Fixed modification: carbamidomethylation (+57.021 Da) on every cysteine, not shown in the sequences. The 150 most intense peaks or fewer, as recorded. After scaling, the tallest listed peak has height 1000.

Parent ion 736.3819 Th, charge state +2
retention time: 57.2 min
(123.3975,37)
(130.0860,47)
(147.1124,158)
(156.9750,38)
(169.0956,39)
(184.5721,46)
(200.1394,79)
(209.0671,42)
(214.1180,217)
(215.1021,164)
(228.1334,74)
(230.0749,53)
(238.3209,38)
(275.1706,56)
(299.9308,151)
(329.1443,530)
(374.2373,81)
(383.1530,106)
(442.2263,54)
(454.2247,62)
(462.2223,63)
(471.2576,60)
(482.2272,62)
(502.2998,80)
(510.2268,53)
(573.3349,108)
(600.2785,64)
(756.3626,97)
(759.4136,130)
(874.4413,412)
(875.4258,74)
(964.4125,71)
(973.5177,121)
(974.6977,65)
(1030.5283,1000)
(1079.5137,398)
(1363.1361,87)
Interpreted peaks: 130.0860 is y1-NH3; 147.1124 is y1; 200.1394 is int NL-CO; 215.1021 is b2; 228.1334 is int NL; 230.0749 is int DN; 275.1706 is y2; 329.1443 is b3; 374.2373 is y3; 442.2263 is b4; 482.2272 is b5-NH3; 502.2998 is y4; 573.3349 is y5; 759.4136 is y6; 874.4413 is y7; 1030.5283 is y9
Best match: VDNLGVDWAQVQK
Certainty: confident, 99%
Could also be: none found
Modifications: none; Formula: C65H102N18O21; Calculated mass: 1470.7467 Da; Precursor mass error: +1.7 ppm; Share of listed intensity explained: 62%; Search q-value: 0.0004; Measured neutral mass: 1470.749 Da

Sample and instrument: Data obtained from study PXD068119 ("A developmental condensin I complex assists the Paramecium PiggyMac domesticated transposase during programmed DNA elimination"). The sample is from Paramecium tetraurelia. Enzyme: trypsin. Measurements were performed with timsTOF Pro 2 as the instrument.